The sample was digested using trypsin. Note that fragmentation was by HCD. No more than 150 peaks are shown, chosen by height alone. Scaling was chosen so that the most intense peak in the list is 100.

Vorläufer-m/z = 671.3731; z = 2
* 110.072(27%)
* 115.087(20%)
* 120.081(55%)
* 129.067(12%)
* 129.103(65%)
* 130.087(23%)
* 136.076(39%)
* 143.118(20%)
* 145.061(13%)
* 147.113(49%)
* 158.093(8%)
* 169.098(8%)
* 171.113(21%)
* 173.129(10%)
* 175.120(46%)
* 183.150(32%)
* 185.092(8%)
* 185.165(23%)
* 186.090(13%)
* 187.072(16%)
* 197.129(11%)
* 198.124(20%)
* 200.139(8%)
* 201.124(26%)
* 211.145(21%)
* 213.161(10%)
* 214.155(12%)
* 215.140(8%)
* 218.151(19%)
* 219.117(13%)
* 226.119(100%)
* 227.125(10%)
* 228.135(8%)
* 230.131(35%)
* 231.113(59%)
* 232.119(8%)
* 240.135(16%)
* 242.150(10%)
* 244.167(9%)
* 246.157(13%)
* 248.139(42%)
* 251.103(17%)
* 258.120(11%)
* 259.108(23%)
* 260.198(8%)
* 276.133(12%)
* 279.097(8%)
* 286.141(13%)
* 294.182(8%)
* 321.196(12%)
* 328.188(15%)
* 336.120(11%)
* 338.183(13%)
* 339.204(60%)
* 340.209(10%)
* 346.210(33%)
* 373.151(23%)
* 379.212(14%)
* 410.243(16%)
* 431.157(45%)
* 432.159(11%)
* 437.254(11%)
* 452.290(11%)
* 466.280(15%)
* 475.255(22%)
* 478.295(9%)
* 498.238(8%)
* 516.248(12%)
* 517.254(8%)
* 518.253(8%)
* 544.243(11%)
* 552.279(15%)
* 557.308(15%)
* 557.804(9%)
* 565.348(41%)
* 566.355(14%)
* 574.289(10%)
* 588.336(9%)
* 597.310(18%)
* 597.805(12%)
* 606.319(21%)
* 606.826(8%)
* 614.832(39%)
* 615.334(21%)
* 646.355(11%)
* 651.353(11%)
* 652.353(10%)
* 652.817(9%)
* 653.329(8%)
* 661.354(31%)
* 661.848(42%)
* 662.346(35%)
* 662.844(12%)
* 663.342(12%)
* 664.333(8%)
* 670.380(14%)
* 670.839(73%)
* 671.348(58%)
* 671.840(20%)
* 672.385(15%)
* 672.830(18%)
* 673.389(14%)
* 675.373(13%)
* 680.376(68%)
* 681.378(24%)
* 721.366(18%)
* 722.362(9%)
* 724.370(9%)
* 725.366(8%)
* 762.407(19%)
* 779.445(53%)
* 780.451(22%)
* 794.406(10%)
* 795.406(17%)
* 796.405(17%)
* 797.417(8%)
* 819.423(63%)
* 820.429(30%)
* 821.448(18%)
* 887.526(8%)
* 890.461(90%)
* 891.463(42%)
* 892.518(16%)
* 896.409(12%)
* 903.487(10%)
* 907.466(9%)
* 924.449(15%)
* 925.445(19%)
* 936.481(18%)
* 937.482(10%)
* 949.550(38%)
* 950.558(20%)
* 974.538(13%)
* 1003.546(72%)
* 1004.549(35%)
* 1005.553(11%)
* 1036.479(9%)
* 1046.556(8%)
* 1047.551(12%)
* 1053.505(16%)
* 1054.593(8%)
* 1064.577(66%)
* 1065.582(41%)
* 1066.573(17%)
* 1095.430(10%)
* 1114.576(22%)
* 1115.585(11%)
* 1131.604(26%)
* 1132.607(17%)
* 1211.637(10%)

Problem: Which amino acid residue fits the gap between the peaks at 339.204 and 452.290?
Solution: The observed gap, 113.086, agrees with the residue mass of leucine or isoleucine (L/I), 113.084.

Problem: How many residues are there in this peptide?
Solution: Number of residues: 14.

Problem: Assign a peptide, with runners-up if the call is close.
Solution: LPQLAGSSIEGAAK (99%)

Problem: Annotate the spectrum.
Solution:
- y1, 147.11
- y2, 218.15
- y4, 346.21
- y5, 475.26
- y6, 588.34
- y7, 675.37
- y8, 762.41
- y9, 819.42
- y10, 890.46
- y11, 1003.55
- y12, 1131.60
- y13++, 614.83
- b2, 211.15
- b3, 339.20
- b4, 452.29
- y1-H2O, 129.10
- y1-NH3, 130.09
- y2-H2O, 200.14
- y2-NH3, 201.12
- y12-NH3, 1114.58
- y13-NH3, 1211.64
- y13-NH3++, 606.32
- b3-H2O, 321.20
- a2, 183.15
- internal LAG, 242.15
- internal PQLA, 410.24
- b3 isotope, 340.21
- y13-NH3++ isotope, 606.83
- y13++ isotope, 615.33
- y9 isotope, 820.43
- y10 isotope, 891.46
- y11 isotope, 1004.55
- y11 2nd isotope, 1005.55
- y12-NH3 isotope, 1115.59
- y12 isotope, 1132.61

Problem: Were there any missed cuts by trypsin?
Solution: Zero.

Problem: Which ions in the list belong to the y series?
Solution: y1, y2, y4, y5, y6, y7, y8, y9, y10, y11, y12 and y13.

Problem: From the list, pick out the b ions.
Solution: b2, b3 and b4.

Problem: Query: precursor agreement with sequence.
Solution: Expected m/z 671.3723; deviation +1.2 ppm.